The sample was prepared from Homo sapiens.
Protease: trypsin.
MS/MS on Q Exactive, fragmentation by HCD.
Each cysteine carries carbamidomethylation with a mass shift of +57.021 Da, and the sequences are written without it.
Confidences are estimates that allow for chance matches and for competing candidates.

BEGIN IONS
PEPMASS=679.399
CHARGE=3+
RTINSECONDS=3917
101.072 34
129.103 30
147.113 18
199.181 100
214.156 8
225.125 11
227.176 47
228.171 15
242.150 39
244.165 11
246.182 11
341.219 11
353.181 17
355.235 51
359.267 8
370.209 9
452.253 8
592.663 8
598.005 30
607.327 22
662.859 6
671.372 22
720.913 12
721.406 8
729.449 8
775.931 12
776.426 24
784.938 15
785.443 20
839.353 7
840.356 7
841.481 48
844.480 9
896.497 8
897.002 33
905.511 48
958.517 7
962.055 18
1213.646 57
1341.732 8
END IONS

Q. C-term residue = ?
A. That is lysine (K).

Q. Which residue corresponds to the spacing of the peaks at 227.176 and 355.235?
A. Difference 128.059, in line with glutamine (Q) (residue mass 128.059).

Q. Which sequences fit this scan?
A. ILQLQVKPSANDQELLVK 99%

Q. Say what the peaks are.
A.
* 147.113 = y1
* 246.182 = y2
* 359.267 = y3
* 729.449 = y6
* 844.480 = y7
* 958.517 = y8
* 1213.646 = y11
* 607.327 = y11++
* 1341.732 = y12
* 671.372 = y12++
* 720.913 = y13++
* 784.938 = y14++
* 841.481 = y15++
* 905.511 = y16++
* 962.055 = y17++
* 227.176 = b2
* 355.235 = b3
* 129.103 = y1-H2O
* 228.171 = y2-H2O
* 662.859 = y12-NH3++
* 775.931 = y14-H2O++
* 776.426 = y14-NH3++
* 896.497 = y16-H2O++
* 897.002 = y16-NH3++
* 199.181 = a2
* 214.156 = LQ-CO internal
* 242.150 = LQ internal
* 341.219 = LQV internal
* 370.209 = QLQ internal
* 101.072 = imm. Q
* 785.443 = y14++ isotope